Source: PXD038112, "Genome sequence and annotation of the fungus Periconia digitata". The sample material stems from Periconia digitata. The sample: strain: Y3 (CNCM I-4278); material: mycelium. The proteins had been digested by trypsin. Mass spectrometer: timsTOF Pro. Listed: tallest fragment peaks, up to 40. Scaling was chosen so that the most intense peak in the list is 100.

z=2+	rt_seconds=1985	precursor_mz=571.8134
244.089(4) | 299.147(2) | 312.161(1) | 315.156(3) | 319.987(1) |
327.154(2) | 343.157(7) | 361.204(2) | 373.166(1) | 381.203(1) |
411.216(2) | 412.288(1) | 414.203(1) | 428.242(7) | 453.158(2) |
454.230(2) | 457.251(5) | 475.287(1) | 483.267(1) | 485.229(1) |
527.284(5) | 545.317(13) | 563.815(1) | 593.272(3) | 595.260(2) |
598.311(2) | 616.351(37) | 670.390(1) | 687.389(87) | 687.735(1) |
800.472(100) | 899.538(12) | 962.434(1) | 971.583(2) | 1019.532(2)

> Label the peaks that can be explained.
y2 +WR 361.20
y4 +AI 545.32
y5 +A 616.35
y6 +A 687.39
y7 +L 800.47
y8 +V 899.54
b3 +GDA 244.09
b4 +V 343.16
b6 +LA 527.28
b7 +A 598.31
y3-NH3 457.25

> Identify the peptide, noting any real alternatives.
GDAVLAAAIWR
Conf.: firm, 99%

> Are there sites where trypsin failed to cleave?
Count: 0.

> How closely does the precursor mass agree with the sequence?
The deviation from the calculated m/z of 571.8195 is -10.6 ppm.

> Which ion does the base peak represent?
The peak at m/z 800.472 is assigned to y7, which represents the last 7 residues (LAAAIWR), charge 1+.

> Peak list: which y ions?
y2, y4, y5, y6, y7 and y8.